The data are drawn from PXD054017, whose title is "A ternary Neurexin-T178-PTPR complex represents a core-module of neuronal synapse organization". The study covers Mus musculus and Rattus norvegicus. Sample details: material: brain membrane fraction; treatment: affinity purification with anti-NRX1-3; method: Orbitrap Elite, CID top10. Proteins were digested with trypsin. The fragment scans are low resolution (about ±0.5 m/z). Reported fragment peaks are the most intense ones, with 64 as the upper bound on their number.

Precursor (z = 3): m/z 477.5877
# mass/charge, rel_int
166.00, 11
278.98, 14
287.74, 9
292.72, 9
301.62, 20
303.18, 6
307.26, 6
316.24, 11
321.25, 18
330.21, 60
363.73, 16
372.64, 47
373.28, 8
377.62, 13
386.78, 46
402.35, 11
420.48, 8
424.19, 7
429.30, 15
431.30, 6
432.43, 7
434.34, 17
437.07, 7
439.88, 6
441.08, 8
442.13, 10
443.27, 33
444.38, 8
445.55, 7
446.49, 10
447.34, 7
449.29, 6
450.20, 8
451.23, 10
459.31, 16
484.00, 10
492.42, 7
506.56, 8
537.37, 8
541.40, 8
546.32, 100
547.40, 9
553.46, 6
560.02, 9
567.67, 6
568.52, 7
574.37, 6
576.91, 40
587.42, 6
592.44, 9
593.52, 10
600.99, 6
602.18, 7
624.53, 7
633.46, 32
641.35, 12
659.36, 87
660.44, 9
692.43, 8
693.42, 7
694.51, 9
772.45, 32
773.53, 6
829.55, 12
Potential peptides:
1. [+27.9949]-HLADHGLLSGVQR: 80%
2. another sequence or form: 20%
Fragment matches:
m/z 303.18: y2
m/z 402.35: y3
m/z 459.31: y4
m/z 546.32: y5
m/z 829.55: y8
m/z 484.00: y9++
m/z 541.40: y10++
m/z 576.91: y11++
m/z 633.46: y12++
m/z 166.00: b1
m/z 602.18: b5
m/z 301.62: b5++
m/z 443.27: b8++
m/z 434.34: b8-H2O++
m/z 321.25: b6-H2O++ or y6-H2O++
m/z 330.21: y6++ or b6++
m/z 386.78: y7++ or b7++
m/z 641.35: b6-H2O or y6-H2O
m/z 659.36: b6 or y6
m/z 772.45: y7 or b7
m/z 547.40: y5 M+1